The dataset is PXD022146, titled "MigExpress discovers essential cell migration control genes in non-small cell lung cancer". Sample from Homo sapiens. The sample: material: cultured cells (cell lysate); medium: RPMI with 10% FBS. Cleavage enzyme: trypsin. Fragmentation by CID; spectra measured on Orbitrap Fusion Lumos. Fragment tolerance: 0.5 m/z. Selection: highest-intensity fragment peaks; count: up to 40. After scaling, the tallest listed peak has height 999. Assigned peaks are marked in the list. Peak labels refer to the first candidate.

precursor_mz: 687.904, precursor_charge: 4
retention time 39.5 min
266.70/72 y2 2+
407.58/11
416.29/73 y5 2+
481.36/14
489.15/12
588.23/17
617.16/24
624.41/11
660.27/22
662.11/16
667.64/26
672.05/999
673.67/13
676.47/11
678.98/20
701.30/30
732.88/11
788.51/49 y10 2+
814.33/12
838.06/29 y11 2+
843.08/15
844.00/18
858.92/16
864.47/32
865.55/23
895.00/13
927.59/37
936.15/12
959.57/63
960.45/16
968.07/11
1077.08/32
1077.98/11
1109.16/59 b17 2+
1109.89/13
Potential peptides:
1. (tmt)-GSDVIIM(ox)LVGNK(tmt)TDLADK(tmt)R, 99%
Modifications: a TMT 6/10/11-plex tag on the N-terminus, oxidation on M7, a TMT 6/10/11-plex tag on K12 and a TMT 6/10/11-plex tag on K18; Theoretical neutral mass: 2747.5824 Da; Matched intensity: 15%